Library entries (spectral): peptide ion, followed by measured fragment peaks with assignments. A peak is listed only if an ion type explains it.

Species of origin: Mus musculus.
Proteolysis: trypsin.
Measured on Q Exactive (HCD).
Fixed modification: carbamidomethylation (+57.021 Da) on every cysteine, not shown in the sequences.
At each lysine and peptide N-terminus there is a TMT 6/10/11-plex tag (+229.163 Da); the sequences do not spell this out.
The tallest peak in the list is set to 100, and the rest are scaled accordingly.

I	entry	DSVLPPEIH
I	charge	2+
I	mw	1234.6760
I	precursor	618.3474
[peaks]
- 102.056 = 5% [immonium E]
- 110.072 = 60% [immonium H]
- 156.077 = 100% [y(1)]
- 195.113 = 5% [internal PP]
- 227.103 = 5% [internal PE]
- 230.171 = 21% [intact tag]
- 251.150 = 5% [y(2)-H2O]
- 269.161 = 14% [y(2)]
- 324.156 = 15% [internal PPE]
- 345.198 = 11% [b(1)]
- 404.235 = 5% [a(2)]
- 432.230 = 23% [b(2)]
- 437.240 = 5% [internal LPPE]
- 503.304 = 19% [a(3)]
- 513.288 = 6% [b(3)-H2O]
- 531.299 = 52% [b(3)]
- 592.310 = 5% [y(5)]
- 616.388 = 10% [a(4)]
- 644.382 = 62% [b(4)]
- 967.531 = 6% [b(7)]
//
Reliability: confident, 99%

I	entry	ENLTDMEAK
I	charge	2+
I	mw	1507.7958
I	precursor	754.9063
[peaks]
- 230.170 = 100% [intact tag]
- 331.218 = 24% [a(1)]
- 359.213 = 33% [b(1)]
- 376.276 = 31% [y(1)]
- 445.261 = 7% [a(2)]
- 447.313 = 31% [y(2)]
- 473.257 = 27% [b(2)]
- 558.346 = 17% [a(3)]
- 576.357 = 9% [y(3)]
- 586.341 = 12% [b(3)]
- 687.388 = 6% [b(4)]
- 707.396 = 27% [y(4)]
- 802.415 = 32% [b(5)]
- 822.424 = 6% [y(5)]
- 923.470 = 9% [y(6)]
- 933.457 = 7% [b(6)]
- 1062.497 = 8% [b(7)]
//
Reliability: confident, 99%

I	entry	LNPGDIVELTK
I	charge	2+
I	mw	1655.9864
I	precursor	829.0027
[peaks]
- 230.170 = 100% [intact tag]
- 270.109 = 8% [internal PGD]
- 315.260 = 20% [a(1)]
- 343.255 = 31% [b(1)]
- 376.276 = 25% [y(1)]
- 383.192 = 4% [internal PGDI]
- 384.153 = 3% [internal NPGD]
- 429.303 = 12% [a(2)]
- 457.298 = 37% [b(2)]
- 477.324 = 16% [y(2)]
- 590.408 = 14% [y(3)]
- 701.441 = 2% [y(4)-H2O]
- 719.451 = 11% [y(4)]
- 726.399 = 26% [b(5)]
- 818.520 = 7% [y(5)]
- 839.483 = 4% [b(6)]
- 931.602 = 8% [y(6)]
- 938.553 = 4% [b(7)]
- 1067.595 = 4% [b(8)]
- 1200.706 = 7% [y(9)]
- 1201.709 = 8% [y(9)+i]
- 1314.748 = 3% [y(10)]
//
Reliability: confident, 99%